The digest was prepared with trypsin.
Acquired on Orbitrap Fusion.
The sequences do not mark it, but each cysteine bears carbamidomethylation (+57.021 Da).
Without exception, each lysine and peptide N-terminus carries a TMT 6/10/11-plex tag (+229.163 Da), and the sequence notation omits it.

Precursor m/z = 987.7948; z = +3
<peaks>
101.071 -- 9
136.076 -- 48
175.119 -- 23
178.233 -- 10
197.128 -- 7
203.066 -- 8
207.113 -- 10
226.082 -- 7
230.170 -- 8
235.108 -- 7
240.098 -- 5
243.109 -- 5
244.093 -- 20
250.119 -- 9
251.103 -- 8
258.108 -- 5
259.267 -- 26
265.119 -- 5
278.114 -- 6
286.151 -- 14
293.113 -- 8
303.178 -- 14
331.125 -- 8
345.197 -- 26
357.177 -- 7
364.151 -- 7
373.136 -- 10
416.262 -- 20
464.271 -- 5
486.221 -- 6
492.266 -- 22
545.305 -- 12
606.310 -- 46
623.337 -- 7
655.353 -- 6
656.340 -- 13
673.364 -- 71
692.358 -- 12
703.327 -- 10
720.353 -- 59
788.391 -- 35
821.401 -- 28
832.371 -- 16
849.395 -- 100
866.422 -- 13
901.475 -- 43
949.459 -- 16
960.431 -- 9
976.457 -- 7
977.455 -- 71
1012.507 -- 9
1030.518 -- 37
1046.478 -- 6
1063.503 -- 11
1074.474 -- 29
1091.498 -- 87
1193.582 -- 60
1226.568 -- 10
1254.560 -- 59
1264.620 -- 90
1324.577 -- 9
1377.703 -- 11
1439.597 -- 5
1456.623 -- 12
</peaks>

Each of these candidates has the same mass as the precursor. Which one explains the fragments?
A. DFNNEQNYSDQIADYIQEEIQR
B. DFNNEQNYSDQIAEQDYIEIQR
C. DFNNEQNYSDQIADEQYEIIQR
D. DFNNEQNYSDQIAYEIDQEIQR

The answer is DFNNEQNYSDQIAYEIDQEIQR, option D.

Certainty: 0.99
Peaks accounted for:
* 175.119 = y(1)
* 303.178 = y(2)
* 416.262 = y(3)
* 545.305 = y(4)
* 673.364 = y(5)
* 788.391 = y(6)
* 901.475 = y(7)
* 1030.518 = y(8)
* 1193.582 = y(9)
* 1264.620 = y(10)
* 1377.703 = y(11)
* 345.197 = b(1)
* 492.266 = b(2)
* 606.310 = b(3)
* 720.353 = b(4)
* 849.395 = b(5)
* 977.455 = b(6)
* 1091.498 = b(7)
* 1254.560 = b(8)
* 1456.623 = b(10)
* 286.151 = y(2)-NH3
* 655.353 = y(5)-H2O
* 656.340 = y(5)-NH3
* 1012.507 = y(8)-H2O
* 1226.568 = y(20)-H2O 2+
* 703.327 = b(4)-NH3
* 832.371 = b(5)-NH3
* 960.431 = b(6)-NH3
* 1074.474 = b(7)-NH3
* 1324.577 = b(9)-NH3
* 1439.597 = b(10)-NH3
* 464.271 = a(2)
* 692.358 = a(4)
* 821.401 = a(5)
* 949.459 = a(6)
* 1063.503 = a(7)
* 203.066 = int. SD
* 207.113 = int. AY-CO
* 226.082 = int. NE-H2O
* 235.108 = int. AY
* 240.098 = int. EQ-H2O
* 243.109 = int. QN
* 244.093 = int. NE
* 250.119 = int. NY-CO
* 251.103 = int. YS
* 258.108 = int. EQ
* 265.119 = int. YE-CO
* 278.114 = int. NY
* 293.113 = int. YE
* 331.125 = int. SDQ
* 357.177 = int. DQI
* 364.151 = int. AYE
* 373.136 = int. DQE
* 486.221 = int. EIDQ
* 101.071 = immonium Q
* 136.076 = immonium Y
* 230.170 = intact tag